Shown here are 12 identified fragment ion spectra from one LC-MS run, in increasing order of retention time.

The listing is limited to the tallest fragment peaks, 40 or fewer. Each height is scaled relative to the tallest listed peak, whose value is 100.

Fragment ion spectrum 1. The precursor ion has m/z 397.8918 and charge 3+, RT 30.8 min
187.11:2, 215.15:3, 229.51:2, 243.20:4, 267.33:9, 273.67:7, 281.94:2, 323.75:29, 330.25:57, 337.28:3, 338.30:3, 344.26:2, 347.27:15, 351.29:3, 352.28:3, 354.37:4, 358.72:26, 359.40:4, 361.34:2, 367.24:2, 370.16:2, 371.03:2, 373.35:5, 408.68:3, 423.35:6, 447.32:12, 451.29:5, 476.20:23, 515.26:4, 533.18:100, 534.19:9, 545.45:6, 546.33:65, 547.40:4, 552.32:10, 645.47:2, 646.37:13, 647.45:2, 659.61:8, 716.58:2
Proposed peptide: (itraq8)-LQLGGEDR
Assignment confidence: 90%
Backbone bonds with an ion: 3 of 7; Observed mass: 1190.654 Da
Ion assignments:
267.33,y5 2+
323.75,y6 2+
330.25,b3 2+
358.72,b4 2+
476.20,y4
515.26,y5-H2O
533.18,y5
534.19,y5 iso1
546.33,b2
547.40,b2 iso1
646.37,y6
647.45,y6 iso1
716.58,b4

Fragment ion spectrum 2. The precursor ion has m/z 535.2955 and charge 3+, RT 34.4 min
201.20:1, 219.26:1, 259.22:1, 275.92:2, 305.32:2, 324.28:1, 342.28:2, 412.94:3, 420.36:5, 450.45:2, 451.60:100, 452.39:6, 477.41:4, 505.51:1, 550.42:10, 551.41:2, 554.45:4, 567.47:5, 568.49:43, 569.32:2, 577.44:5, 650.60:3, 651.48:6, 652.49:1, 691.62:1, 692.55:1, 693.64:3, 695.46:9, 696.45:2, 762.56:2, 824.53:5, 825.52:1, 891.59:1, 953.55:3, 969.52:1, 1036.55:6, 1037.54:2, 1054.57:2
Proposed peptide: (itraq8)-DFQEETVK(itraq8)
Assignment confidence: 99%
Backbone bonds with an ion: 7 of 7; Observed mass: 1602.865 Da
Ion assignments:
275.92,y2 2+
412.94,b4 2+
420.36,b1
451.60,y1
477.41,b5 2+
550.42,y2
551.41,y2 iso1
567.47,b2
568.49,b7-H2O 2+
577.44,b7 2+
651.48,y3
652.49,y3 iso1
695.46,b3
696.45,b3 iso1
824.53,b4
825.52,b4 iso1
953.55,b5
1036.55,b6-H2O
1037.54,b6-H2O iso1
1054.57,b6

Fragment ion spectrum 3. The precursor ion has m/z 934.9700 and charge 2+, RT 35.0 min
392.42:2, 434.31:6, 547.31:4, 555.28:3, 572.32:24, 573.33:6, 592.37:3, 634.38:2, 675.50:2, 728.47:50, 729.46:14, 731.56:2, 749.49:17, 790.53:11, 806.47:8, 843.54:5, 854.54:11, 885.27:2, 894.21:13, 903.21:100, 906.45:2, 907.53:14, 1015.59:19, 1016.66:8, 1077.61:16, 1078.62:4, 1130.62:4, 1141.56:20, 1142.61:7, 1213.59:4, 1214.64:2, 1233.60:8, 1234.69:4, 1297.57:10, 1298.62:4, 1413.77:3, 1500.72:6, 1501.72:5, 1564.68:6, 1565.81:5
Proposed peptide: (itraq8)-SSLM(ox)DTADGVPVNSR
Assignment confidence: 99%
Backbone bonds with an ion: 7 of 14; Observed mass: 1867.925 Da
Ion assignments:
392.42,b1
555.28,y5-NH3
572.32,y5
573.33,y5 iso1
592.37,b3
728.47,y7
729.46,y7 iso1
843.54,y8
854.54,b5
1015.59,y10
1016.66,y10 iso1
1130.62,y11
1141.56,b8
1142.61,b8 iso1
1297.57,b10
1298.62,b10 iso1

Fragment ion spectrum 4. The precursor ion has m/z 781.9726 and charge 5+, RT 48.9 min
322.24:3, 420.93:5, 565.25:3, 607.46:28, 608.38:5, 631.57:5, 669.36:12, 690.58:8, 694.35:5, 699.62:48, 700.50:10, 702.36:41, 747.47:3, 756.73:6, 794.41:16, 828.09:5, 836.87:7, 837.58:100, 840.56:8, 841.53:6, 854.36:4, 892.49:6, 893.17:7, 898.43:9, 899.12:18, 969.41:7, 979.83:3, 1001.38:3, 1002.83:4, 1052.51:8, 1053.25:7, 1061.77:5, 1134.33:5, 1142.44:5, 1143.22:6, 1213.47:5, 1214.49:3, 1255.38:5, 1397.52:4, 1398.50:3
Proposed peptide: (itraq8)-NAQFK(itraq8)PHTDEDLVYLEPSPDFC(cam)EQDM(ox)R
Assignment confidence: 90%
Backbone bonds with an ion: 10 of 26; Observed mass: 3904.827 Da
Ion assignments:
322.24,y2
565.25,y4
607.46,y9 2+
694.35,y5
699.62,y11 2+
702.36,b13 3+
747.47,b4-H2O
794.41,b15 3+
837.58,b16 3+
854.36,y6
898.43,b18 3+ or y22-NH3 3+
1001.38,y7
1052.51,b13 2+
1134.33,b14 2+
1213.47,y9
1214.49,y9 iso1
1255.38,b16 2+
1397.52,y11
1398.50,y11 iso1

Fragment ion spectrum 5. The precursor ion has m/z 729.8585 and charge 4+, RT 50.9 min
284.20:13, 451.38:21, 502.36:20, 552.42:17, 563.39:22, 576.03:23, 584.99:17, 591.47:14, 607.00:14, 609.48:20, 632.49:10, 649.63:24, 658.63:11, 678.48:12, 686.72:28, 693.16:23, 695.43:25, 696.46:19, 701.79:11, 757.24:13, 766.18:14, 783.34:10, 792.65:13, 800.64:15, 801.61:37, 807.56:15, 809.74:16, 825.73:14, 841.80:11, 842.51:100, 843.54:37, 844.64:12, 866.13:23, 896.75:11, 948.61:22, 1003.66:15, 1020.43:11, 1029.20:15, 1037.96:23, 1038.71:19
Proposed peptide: (itraq8)-QM(ox)DFPGESSSQSFFPVESGTK(itraq8)
Assignment confidence: 99%
Backbone bonds with an ion: 12 of 20; Observed mass: 2915.405 Da
Ion assignments:
451.38,y1
552.42,y2
563.39,b2-NH3 or b7 2+
584.99,y8 2+
591.47,y3-H2O
609.48,y3
658.63,y9 2+
678.48,y4-H2O
695.43,b3
696.46,y4
766.18,y11 2+
792.65,b12-H2O 2+
801.61,b12 2+
807.56,y5-H2O
809.74,y12 2+
842.51,b4
843.54,b4 iso1
866.13,b13-H2O 2+
896.75,y14 2+
948.61,b14 2+
1003.66,y7-H2O
1029.20,y17-H2O 2+

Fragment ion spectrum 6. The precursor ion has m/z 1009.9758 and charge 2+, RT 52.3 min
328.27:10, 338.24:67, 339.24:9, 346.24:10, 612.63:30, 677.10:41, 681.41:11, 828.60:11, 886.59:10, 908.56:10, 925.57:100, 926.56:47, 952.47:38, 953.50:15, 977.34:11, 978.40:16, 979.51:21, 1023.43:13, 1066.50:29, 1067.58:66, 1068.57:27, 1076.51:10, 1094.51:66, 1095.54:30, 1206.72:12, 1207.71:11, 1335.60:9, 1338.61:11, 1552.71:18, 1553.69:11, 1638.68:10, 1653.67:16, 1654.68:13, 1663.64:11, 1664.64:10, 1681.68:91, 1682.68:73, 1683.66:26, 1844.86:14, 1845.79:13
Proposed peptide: (ac)-SSFSSEERAAPFTLEYR
Assignment confidence: 99%
Backbone bonds with an ion: 9 of 16; Observed mass: 2017.937 Da
Ion assignments:
338.24,y2
346.24,b3-H2O
612.63,y10 2+
677.10,y11 2+
681.41,y5
828.60,y6 or y14 2+
908.56,y7-NH3
925.57,y7
926.56,y7 iso1
952.47,b8
953.50,b8 iso1
979.51,y8-NH3
1023.43,b9
1066.50,a10
1067.58,y9
1068.57,y9 iso1
1076.51,b10-H2O
1094.51,b10
1095.54,b10 iso1
1206.72,y10-NH3
1207.71,y10-NH3 iso1
1335.60,y11-NH3
1338.61,b12
1552.71,b14
1553.69,b14 iso1
1681.68,b15
1682.68,b15 iso1
1844.86,b16
1845.79,b16 iso1

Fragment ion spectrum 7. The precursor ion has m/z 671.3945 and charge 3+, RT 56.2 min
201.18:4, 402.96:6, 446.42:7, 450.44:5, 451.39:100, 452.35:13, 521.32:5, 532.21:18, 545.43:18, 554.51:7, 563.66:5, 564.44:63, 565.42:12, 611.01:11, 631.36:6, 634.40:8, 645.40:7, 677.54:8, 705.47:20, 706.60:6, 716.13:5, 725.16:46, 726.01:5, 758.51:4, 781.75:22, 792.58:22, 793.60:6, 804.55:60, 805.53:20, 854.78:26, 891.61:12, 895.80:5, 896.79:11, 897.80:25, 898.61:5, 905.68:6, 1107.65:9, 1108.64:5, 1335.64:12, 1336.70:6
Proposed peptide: (itraq8)-SELAVSSELDLLK(itraq8)
Assignment confidence: 99%
Backbone bonds with an ion: 10 of 12; Observed mass: 2011.162 Da
Ion assignments:
402.96,b5 2+
446.42,b6 2+
451.39,y1
452.35,y1 iso1
521.32,b2
545.43,b8-H2O 2+
554.51,b8 2+
564.44,y2
565.42,y2 iso1
611.01,b9 2+
634.40,b3
645.40,y9-H2O 2+
677.54,y3
705.47,b4
706.60,b4 iso1
716.13,b11-H2O 2+
725.16,b11 2+
781.75,b12 2+
792.58,y4
793.60,y4 iso1
804.55,b5
805.53,b5 iso1
891.61,b6
905.68,y5
1107.65,b8
1108.64,b8 iso1
1335.64,b10
1336.70,b10 iso1

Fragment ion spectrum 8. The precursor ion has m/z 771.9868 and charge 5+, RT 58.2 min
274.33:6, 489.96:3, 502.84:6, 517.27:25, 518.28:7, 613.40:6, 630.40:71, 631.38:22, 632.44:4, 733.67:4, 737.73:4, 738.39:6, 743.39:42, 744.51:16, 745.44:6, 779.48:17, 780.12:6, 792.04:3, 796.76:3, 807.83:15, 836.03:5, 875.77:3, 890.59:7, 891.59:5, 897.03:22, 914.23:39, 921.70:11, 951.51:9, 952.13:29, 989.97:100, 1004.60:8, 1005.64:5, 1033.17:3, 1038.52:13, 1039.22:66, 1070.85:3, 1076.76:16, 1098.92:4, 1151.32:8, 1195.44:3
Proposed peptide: (itraq8)-M(ox)TIAGTTDSPTDVTHHPIPSEDDINFILNEVR
Assignment confidence: 90%
Backbone bonds with an ion: 7 of 31; Observed mass: 3854.898 Da
Ion assignments:
274.33,y2
502.84,y8 2+
517.27,y4
518.28,y4 iso1
613.40,y5-NH3
630.40,y5
631.38,y5 iso1
743.39,y6
744.51,y6 iso1
890.59,y7
914.23,b23 3+
951.51,b24 3+
1038.52,b26 3+

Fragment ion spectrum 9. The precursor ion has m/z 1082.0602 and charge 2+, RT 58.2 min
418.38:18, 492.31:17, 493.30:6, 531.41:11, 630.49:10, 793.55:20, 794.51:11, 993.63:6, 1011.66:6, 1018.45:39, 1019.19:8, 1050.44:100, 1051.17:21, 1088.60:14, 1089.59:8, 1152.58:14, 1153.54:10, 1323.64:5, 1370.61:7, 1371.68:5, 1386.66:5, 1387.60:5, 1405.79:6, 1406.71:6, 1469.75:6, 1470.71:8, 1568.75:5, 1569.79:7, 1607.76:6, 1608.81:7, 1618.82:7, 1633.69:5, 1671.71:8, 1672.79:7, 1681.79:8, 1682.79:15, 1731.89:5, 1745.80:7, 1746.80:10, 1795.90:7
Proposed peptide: (itraq8)-IIVM(ox)SFPM(ox)DSVDIGFR
Assignment confidence: 90%
Backbone bonds with an ion: 7 of 15; Observed mass: 2162.106 Da
Ion assignments:
418.38,b1
492.31,y4
493.30,y4 iso1
531.41,b2
630.49,b3
793.55,y7
794.51,y7 iso1
993.63,b6-H2O
1011.66,b6
1152.58,y10
1153.54,y10 iso1
1370.61,b9
1371.68,b9 iso1
1386.66,y12
1387.60,y12 iso1
1671.71,b12
1672.79,b12 iso1
1745.80,y15

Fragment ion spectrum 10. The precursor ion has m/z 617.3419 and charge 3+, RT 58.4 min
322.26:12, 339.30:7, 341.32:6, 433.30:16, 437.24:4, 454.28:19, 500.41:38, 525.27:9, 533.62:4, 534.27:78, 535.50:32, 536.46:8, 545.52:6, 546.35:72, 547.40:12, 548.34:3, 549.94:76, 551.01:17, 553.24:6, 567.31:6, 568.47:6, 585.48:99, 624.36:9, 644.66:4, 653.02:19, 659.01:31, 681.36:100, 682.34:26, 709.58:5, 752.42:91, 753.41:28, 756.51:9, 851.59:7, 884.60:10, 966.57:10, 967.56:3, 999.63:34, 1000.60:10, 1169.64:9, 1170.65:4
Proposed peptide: (itraq8)-QIPLQDVAFPDFR
Assignment confidence: 99%
Backbone bonds with an ion: 10 of 12; Observed mass: 1849.004 Da
Ion assignments:
322.26,y2
341.32,y5 2+
433.30,b1
437.24,y3
500.41,b6 2+
534.27,y4
546.35,b2
547.40,b2 iso1
549.94,b7 2+
585.48,b8 2+
653.02,y11 2+
659.01,b9 2+
681.36,y5
682.34,y5 iso1
709.58,y12 2+
752.42,y6
753.41,y6 iso1
756.51,b4
851.59,y7
884.60,b5
966.57,y8
967.56,y8 iso1
999.63,b6
1000.60,b6 iso1
1169.64,b8
1170.65,b8 iso1

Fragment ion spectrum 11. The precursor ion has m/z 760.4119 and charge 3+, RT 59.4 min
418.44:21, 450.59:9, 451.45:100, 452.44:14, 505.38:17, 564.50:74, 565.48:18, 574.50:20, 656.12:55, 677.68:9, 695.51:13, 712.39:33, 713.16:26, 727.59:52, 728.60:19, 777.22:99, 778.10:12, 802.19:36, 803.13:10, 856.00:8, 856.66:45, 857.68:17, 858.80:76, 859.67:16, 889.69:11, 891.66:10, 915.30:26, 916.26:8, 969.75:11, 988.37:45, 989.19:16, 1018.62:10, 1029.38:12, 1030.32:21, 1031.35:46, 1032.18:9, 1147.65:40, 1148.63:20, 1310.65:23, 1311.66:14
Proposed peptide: (itraq8)-LSPESAEEYIEYLK(itraq8)
Assignment confidence: 99%
Backbone bonds with an ion: 10 of 13; Observed mass: 2278.214 Da
Ion assignments:
418.44,b1
451.45,y1
452.44,y1 iso1
505.38,b2
564.50,y2
565.48,y2 iso1
574.50,a3 or b8 2+
656.12,b9 2+
712.39,b10 2+
727.59,y3
728.60,y3 iso1
777.22,b11 2+
856.66,y4
857.68,y4 iso1
858.80,b12 2+
889.69,b6
915.30,b13 2+
969.75,y5
1018.62,b7
1147.65,b8
1148.63,b8 iso1
1310.65,b9
1311.66,b9 iso1

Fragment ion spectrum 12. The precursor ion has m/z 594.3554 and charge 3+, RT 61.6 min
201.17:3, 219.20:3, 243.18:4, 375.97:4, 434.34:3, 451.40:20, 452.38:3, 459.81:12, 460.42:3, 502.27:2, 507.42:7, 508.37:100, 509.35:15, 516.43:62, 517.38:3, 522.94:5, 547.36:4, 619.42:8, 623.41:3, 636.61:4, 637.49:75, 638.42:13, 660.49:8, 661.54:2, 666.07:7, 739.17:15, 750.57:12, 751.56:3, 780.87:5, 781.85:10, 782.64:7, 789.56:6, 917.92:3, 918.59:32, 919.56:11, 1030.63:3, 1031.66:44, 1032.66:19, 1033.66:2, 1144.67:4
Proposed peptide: (itraq8)-ELLEELLEGK(itraq8)
Assignment confidence: 99%
Backbone bonds with an ion: 9 of 9; Observed mass: 1780.044 Da
Ion assignments:
375.97,y4 2+
434.34,b1
451.40,y1
452.38,y1 iso1
459.81,b5 2+
507.42,b6-H2O 2+
508.37,y2
509.35,y2 iso1
516.43,b6 2+
547.36,b2
619.42,y3-H2O
637.49,y3
638.42,y3 iso1
660.49,b3
661.54,b3 iso1
750.57,y4
751.56,y4 iso1
789.56,b4
918.59,b5
919.56,b5 iso1
1031.66,b6
1032.66,b6 iso1
1144.67,b7

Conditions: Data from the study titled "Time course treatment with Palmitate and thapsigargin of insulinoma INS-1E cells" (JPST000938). The sample originates from Rattus rattus. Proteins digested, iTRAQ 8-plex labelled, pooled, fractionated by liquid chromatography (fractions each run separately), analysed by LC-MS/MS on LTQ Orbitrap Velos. The protease used was trypsin. For these measurements the instrument was LTQ Orbitrap Velos and fragmentation was done by CID. MS2 resolution: low (0.5 m/z tolerance).